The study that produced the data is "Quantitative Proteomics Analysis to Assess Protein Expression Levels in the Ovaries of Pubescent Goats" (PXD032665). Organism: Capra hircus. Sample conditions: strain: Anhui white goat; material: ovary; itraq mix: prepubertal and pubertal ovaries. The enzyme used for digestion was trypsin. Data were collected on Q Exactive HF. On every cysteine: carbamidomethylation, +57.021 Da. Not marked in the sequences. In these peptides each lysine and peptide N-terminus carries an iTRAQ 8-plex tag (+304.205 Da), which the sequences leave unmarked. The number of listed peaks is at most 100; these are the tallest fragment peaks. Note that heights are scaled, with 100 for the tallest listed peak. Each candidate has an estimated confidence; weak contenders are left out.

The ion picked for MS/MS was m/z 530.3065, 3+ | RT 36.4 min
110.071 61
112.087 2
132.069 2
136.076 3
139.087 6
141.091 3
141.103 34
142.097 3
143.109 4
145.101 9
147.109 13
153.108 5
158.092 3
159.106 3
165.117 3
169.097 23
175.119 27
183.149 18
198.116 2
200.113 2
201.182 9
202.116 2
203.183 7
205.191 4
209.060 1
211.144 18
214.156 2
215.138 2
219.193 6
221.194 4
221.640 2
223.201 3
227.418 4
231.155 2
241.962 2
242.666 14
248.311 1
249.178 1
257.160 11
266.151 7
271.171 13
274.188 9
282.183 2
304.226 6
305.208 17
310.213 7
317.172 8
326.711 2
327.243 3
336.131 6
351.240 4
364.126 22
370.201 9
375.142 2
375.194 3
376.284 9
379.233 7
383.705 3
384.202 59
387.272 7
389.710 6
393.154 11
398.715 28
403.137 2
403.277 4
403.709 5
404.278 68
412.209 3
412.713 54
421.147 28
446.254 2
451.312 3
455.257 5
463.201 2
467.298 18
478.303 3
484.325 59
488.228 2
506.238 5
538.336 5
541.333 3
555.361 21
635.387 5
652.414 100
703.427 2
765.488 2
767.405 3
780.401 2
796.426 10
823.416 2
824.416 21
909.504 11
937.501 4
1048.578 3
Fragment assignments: 175.119 y1 +R, 274.188 y2 +V, 387.272 y3 +I, 484.325 y4 +P, 242.666 y4++, 555.361 y5 +A, 652.414 y6 +P, 326.711 y6++, 765.488 y7 +L, 1048.578 y10 +N[Ammonia-loss]EG, 404.278 b1 +V, 541.333 b2 +H, 271.171 b2++, 767.405 b4 +N[Ammonia-loss]E, 384.202 b4++, 824.416 b5 +G, 412.713 b5++, 937.501 b6 +L, 158.092 y1-NH3, 257.160 y2-NH3, 467.298 y4-NH3, 538.336 y5-NH3, 635.387 y6-NH3, 375.194 b4-H2O++, 403.709 b5-H2O++, 376.284 a1, 796.426 a5, 909.504 a6, 141.103 internal PA-CO, 169.097 internal PA, 183.149 internal LP-CO, 211.144 internal LP, 266.151 internal PAP, 282.183 internal LPA, 310.213 internal PIV, 364.126 internal HN[Ammonia-loss]E, 379.233 internal LPAP, 421.147 internal HN[Ammonia-loss]EG, 478.303 internal PAPIV, 110.071 H immonium, 112.087 R-NH3 immonium
Proposed peptide: VHN[Ammonia-loss]EGLPAPIVR
Probability correct: 0.75